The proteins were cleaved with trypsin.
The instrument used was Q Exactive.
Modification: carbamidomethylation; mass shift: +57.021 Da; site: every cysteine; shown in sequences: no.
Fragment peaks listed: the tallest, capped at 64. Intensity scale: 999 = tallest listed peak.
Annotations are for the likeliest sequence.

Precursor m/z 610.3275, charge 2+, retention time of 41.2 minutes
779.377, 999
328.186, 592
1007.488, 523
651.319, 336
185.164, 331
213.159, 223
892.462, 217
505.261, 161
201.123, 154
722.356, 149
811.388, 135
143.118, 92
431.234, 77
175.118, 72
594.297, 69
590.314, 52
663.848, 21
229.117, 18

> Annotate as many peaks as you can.
175.118 y1 +R; 431.234 y5; 594.297 y6 +Y; 651.319 y7 +G; 722.356 y8 +A; 779.377 y9 +G; 892.462 y10 +I; 1007.488 y11 +D; 213.159 b2 +VL; 328.186 b3 +D; 185.164 a2; 201.123 internal LD-CO; 229.117 internal LD

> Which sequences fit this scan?
VLDIGAGYGGAAR, 99%

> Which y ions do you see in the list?
y1, y5, y6, y7, y8, y9, y10 and y11.